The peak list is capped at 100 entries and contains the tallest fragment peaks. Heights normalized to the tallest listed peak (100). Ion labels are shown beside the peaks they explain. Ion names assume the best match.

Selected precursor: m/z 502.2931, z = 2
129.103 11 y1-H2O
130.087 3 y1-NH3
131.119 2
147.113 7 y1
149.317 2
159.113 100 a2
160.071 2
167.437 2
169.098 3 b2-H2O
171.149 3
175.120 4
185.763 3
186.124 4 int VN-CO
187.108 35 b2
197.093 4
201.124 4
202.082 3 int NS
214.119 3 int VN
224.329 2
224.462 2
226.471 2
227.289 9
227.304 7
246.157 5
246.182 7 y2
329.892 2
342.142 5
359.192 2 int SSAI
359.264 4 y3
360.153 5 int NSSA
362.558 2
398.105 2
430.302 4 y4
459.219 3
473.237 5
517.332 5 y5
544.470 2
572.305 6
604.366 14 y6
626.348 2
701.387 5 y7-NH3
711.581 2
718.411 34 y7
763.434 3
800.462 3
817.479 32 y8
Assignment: SVVNSSAIVK
Match confidence: 99%
Also possible: none close
Modified residues: none; Calculated mass: 1002.5710 Da; Precursor error: +0.7 ppm; Explained intensity: 76%; Bonds covered: 8 of 9; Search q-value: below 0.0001; Neutral mass: 1002.572 Da; Residues whose order the peaks leave open: S1-V2

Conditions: The sample comes from Arabidopsis thaliana. Peptides were generated by digestion with trypsin. MS instrument: Orbitrap Exploris 480 | fragmentation: HCD.